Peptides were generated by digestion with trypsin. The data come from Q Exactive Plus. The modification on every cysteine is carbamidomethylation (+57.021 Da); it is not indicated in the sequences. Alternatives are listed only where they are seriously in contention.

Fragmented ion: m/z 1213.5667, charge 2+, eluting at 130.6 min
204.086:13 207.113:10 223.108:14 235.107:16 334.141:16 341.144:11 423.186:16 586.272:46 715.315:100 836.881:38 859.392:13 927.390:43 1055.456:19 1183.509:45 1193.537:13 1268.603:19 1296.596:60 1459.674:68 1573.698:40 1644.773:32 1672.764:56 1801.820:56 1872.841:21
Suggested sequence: NRWEEPDQQLYNVEATSYAL (confidence 0.98)
Formula: C107H156N28O37; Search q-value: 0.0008; Measured neutral mass: 2425.119 Da; Cleavage: one end was not made by the enzyme
Annotation:
586.272: b4
715.315: b5
927.390: b7
1055.456: b8
1183.509: b9
1296.596: b10
1459.674: b11
1573.698: b12
1672.764: b13
836.881: b13++
1801.820: b14
1872.841: b15
1268.603: a10
1644.773: a13
207.113: YA-CO internal
235.107: YA internal
341.144: PDQ internal
423.186: ATSY internal